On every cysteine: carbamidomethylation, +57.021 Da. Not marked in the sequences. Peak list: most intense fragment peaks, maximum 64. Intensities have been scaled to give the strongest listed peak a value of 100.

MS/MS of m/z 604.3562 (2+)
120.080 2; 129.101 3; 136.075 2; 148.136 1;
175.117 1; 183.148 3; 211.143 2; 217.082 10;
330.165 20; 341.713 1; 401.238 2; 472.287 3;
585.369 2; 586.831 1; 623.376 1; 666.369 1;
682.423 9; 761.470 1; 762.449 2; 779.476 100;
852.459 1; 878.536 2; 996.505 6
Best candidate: TDLVPPLPVTR
Estimated probability: 99%
PTMs: none | Error: +0.5 ppm | Bond coverage: 7 of 10 | Stretches of unproven order: T1-D2, P8-T10
Assignments: y7 = 779.48; b3 = 330.17; b2 = 217.08; y6 = 682.42; int PL-CO = 183.15; y4 = 472.29; y8 = 878.54; y7-NH3 = 762.45; y5 = 585.37; int PL = 211.14; y6^2+ = 341.71; y1 = 175.12; y7-H2O = 761.47

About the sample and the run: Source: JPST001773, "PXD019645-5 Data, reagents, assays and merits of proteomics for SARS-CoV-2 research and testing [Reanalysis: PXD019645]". The peptides result from digestion with trypsin. Acquisition was done on Orbitrap Fusion Lumos.